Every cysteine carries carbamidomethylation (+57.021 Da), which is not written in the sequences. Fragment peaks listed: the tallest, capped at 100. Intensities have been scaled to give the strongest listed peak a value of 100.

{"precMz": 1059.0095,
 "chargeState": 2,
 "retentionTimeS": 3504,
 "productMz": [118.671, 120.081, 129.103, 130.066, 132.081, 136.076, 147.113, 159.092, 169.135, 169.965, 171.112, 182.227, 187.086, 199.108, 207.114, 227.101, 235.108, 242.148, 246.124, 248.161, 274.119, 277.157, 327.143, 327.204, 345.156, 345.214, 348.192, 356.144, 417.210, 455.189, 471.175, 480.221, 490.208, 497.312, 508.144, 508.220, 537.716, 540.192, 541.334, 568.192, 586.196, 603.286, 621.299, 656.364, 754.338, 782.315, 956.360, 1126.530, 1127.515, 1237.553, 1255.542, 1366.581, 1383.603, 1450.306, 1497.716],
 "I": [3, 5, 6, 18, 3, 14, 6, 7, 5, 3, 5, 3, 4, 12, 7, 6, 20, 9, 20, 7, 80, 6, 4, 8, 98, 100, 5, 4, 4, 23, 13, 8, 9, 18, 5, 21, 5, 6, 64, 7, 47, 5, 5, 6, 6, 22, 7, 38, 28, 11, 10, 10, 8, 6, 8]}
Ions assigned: 147.113 = y1, 248.161 = y2, 345.214 = y3, 541.334 = y5, 656.364 = y6, 1126.530 = y10, 274.119 = b2, 345.156 = b3, 508.220 = b4, 621.299 = b5, 129.103 = y1-H2O, 327.204 = y3-H2O, 1237.553 = y11-H2O, 327.143 = b3-H2O, 490.208 = b4-H2O, 603.286 = b5-H2O, 246.124 = a2, 480.221 = a4, 171.112 = PT-CO internal, 199.108 = PT internal, 207.114 = AY-CO internal, 227.101 = EP internal, 235.108 = AY internal, 242.148 = LQ internal, 277.157 = YI internal, 348.192 = AYI internal, 356.144 = EPE internal, 471.175 = PEED internal, 586.196 = PEEDD internal, 136.076 = imm. Y, 159.092 = imm. W
Sequence: SWAYILQEPEEDDPVPTK 99%
Modified residues: none
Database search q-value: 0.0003
Source protein: V-type ATPase 116 kDa subunit (TPE_1796, S5ZVG0)
Location: 285-302
Measured neutral mass: 2116.004 Da
Order not fixed by the main ion series: S1-W2, L6-E8, P9-D12, P14-V15

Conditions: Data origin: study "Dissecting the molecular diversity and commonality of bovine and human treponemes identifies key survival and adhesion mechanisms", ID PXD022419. Conditions of this sample: organism: Treponema pedis; material: cell pellet. The protease used was trypsin. Recorded on Q Exactive.